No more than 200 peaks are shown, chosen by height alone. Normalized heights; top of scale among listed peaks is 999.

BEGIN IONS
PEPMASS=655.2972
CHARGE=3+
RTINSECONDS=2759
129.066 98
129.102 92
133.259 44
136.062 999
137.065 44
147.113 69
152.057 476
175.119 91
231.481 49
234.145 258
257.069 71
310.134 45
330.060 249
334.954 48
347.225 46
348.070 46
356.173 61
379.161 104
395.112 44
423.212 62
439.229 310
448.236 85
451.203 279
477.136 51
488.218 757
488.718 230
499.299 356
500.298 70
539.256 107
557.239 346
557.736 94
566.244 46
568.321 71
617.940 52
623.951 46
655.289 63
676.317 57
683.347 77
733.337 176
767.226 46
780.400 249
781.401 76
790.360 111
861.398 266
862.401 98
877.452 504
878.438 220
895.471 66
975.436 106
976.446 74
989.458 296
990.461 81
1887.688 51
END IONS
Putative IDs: {"GAGAGHPGAGGAQPPDS[Phospho]PAGVR": 0.99}
Modifications: phosphorylation on S17
Monoisotopic mass: 1962.8698 Da
Error: +0.0 ppm
Intensity explained: 53%
Backbone bonds with an ion: 9 of 21
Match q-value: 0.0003
Measured neutral mass: 1962.870 Da
Order taken from the database: G1-A2, G3-H6, P7-A9, P14-S17, P18-V21
Identified fragments: b2 at 129.066 | y1 at 175.119 | a6 at 423.212 | y9-H3PO4++ at 439.229 | b6 at 451.203 | internal-PPDS[Phospho] at 477.136 | y9++ at 488.218 | y9++ iso1 at 488.718 | y5 at 499.299 | y5 iso1 at 500.298 | y6-H3PO4 at 568.321 | b9 at 676.317 | y7-H3PO4 at 683.347 | b10 at 733.337 | y8-H3PO4 at 780.400 | y8-H3PO4 iso1 at 781.401 | b11 at 790.360 | b12 at 861.398 | b12 iso1 at 862.401 | y9-H3PO4 at 877.452 | y9 at 975.436 | y9 iso1 at 976.446 | b13 at 989.458 | b13 iso1 at 990.461

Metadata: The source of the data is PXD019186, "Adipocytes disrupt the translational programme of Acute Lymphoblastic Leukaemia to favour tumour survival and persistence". Origin (species): Homo sapiens. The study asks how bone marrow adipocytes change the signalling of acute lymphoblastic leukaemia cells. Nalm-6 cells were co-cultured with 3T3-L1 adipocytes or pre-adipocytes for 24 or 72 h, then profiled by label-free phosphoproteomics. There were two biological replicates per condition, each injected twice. Recorded for this sample: strain: Nalm-6; material: leukaemia cells isolated from co-culture; health: acute lymphoblastic leukaemia; medium: RPMI 1640 with 10% FBS; extract: phosphopeptides (TiO2 enrichment). Digest: trypsin. Instrument = Q Exactive; fragmentation = HCD.